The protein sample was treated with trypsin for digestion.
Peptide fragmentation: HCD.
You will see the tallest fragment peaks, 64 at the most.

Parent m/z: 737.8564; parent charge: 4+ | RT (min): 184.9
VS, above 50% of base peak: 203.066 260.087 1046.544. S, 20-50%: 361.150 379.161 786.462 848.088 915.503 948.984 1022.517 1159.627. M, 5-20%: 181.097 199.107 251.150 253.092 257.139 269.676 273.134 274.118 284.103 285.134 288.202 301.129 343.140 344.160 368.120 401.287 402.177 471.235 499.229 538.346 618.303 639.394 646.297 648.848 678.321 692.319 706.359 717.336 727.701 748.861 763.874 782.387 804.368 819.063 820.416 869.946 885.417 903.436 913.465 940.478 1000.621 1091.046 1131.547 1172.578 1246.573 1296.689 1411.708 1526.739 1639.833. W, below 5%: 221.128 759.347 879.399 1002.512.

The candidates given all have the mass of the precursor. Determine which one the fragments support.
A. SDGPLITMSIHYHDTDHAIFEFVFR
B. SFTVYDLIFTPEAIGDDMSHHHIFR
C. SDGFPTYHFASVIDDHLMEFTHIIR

The answer is C. The counts of b and y ions that match are 3 for A, 0 for B and 27 for C.

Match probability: 0.99
Annotated peaks:
1046.54,y8+
260.09,b3+
203.07,b2+
1159.63,y9+
915.50,y7+
1022.52,y17++
848.09,y21+++
948.98,y16++
786.46,y6+
1091.05,y18++
648.85,y10++
301.13,int. YH
913.47,y15++
1296.69,y10+
499.23,int. PTYH
199.11,int. PT
538.35,y4+
1526.74,y12+
181.10,int. PT-H2O
820.42,y13++
639.39,y5+
646.30,int. PTYHF
288.20,y2+
763.87,y12++
706.36,y11++
285.13,int. HF
401.29,y3+
402.18,int. TYH
1411.71,y11+
727.70,y18+++
253.09,int. DH
257.14,int. HF-CO
717.34,int. PTYHFA
273.13,int. YH-CO
1639.83,y13+
940.48,y16-NH3++
251.15,int. HL
1172.58,y19++
269.68,y4++
869.95,y14++
368.12,int. DDH